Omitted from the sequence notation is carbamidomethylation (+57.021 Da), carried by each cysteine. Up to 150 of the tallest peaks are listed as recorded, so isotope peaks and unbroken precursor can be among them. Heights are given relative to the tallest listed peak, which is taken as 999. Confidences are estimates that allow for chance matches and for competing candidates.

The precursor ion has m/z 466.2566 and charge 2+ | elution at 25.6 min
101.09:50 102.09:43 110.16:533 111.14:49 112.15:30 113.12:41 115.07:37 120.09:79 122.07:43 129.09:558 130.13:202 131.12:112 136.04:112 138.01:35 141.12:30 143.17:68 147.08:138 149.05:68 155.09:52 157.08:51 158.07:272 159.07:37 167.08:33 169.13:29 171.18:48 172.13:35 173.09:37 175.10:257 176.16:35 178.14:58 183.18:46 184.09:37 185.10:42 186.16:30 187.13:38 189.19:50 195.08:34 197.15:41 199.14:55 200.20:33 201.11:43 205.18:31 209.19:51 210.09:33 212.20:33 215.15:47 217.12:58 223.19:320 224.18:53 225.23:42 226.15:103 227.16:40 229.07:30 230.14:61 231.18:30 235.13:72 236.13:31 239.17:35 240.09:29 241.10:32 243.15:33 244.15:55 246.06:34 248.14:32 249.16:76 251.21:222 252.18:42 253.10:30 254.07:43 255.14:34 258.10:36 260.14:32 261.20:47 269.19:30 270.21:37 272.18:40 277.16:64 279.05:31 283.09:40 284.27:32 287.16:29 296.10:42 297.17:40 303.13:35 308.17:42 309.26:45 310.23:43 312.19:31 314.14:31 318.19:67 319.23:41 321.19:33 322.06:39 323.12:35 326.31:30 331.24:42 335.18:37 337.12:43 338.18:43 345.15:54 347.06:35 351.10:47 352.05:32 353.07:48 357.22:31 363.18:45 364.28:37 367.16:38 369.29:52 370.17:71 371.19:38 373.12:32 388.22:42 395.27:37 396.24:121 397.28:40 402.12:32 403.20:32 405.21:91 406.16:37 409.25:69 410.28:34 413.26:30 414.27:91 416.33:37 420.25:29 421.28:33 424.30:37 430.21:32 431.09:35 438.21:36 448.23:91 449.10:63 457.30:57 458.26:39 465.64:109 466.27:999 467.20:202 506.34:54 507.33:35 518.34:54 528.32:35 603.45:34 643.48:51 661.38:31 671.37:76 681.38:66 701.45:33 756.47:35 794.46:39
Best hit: HLYLSGNK 99%
Modified residues: none
Molecular formula: C42H66N12O12
Precursor error: +6.8 ppm
Share of listed intensity explained: 21%
Protein: Uncharacterized protein (Tb11.01.8770, Q380Y7)
Protein positions: 86-93
Neutral mass: 930.499 Da
Peak labels:
129.09	y1-H2O+
136.04	imm Y
147.08	y1+
223.19	a2+
244.15	y2-NH3+
251.21	b2+
261.20	y2+
318.19	y3+
396.24	b3-H2O+
397.28	b3-H2O+ isotope
405.21	y4+
414.27	b3+
457.30	precursor-H2O++
518.34	y5+
671.37	b6+
681.38	y6+
794.46	y7+

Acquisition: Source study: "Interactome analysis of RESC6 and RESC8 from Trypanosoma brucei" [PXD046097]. The analysed material came from Trypanosoma brucei. Sample details: strain: procyclic form 29-13; material: mitochondrial extract; extract: streptavidin pulldown of biotinylated proteins; genotype: RESC8-TurboID, RESC14 RNAi. Proteolytic enzyme: trypsin. Data were collected with HCD fragmentation on Orbitrap Fusion Lumos. Fragment tolerance: 0.5 m/z.